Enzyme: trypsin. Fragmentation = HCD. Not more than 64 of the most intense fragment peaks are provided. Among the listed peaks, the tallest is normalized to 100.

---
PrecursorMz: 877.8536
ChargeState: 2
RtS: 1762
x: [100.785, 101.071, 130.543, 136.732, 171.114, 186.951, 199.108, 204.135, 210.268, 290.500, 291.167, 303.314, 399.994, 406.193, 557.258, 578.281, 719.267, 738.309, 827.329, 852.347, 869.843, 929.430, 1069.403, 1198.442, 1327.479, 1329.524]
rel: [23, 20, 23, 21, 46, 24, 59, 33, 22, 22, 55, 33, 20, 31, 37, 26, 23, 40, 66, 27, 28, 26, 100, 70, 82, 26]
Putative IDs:
  TPTQEEGC(cam)NC(cam)ATDSGK, 0.99
Elemental formula: C66H107N21O31S2
Theoretical neutral mass: 1753.6883 Da
Matched intensity: 73%
Backbone bonds with an ion: 11 of 15
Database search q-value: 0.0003
Order taken from the database: T3-Q4, G7-C8, A11-T12, G15-K16
Marked peaks:
1069.40  y10
1327.48  y12
1198.44  y11
827.33  y15^2
199.11  b2
291.17  y3
171.11  a2
738.31  y7
557.26  b5
204.14  y2
406.19  y4
852.35  y8
578.28  y6
719.27  y13-H2O^2
101.07  imm Q